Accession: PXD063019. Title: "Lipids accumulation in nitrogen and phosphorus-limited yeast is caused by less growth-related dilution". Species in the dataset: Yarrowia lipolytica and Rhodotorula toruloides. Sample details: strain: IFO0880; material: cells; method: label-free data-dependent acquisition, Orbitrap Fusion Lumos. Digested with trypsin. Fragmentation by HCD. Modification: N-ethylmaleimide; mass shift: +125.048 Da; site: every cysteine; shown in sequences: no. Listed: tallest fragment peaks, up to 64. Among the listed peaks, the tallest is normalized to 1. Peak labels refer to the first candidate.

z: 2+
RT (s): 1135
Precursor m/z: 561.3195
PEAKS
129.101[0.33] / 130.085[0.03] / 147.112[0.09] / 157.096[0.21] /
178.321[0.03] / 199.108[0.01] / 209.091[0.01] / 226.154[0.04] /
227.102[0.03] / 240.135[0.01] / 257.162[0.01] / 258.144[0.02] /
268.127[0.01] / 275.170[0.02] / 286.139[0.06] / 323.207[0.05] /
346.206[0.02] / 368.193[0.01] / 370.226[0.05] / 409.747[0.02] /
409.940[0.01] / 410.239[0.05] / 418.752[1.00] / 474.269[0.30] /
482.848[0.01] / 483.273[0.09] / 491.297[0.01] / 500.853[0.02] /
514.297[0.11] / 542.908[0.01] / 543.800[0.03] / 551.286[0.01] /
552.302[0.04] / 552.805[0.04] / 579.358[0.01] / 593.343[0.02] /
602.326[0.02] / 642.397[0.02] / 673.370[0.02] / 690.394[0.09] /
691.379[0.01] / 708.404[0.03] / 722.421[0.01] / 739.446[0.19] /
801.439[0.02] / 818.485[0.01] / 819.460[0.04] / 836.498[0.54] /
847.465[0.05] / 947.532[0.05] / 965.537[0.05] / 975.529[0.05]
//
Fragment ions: a2 (129.101) | y1-NH3 (130.085) | y1 (147.112) | b2 (157.096) | internal-EP-CO (199.108) | internal-EP-H2O (209.091) | internal-PK (226.154) | internal-EP (227.102) | internal-PAA (240.135) | y2-H2O (257.162) | a3 (258.144) | b3-H2O (268.127) | y2 (275.170) | b3 (286.139) | internal-PPK (323.207) | y3 (346.206) | internal-PAAQ (368.193) | y7++ (370.226) | y8-NH3++ (410.239) | y8++ (418.752) | y9-H2O++ (474.269) | y9++ (483.273) | internal-PPKPA (491.297) | y5 (514.297) | precursor-NH3++ (552.805) | internal-PKPAAQ (593.343) | y6 (642.397) | y7-NH3 (722.421) | y7 (739.446) | y8 (836.498) | b9 (847.465) | y9-H2O (947.532) | y9 (965.537) | b10 (975.529)
Peptide call: GVEPPKPAAQK - near certain, 99%
Formula: C50H84N14O15 | Calculated monoisotopic mass: 1120.6241 Da | Precursor error: +0.3 ppm | Intensity explained: 89% | Bond coverage: 8 of 10 | Neutral mass: 1120.624 Da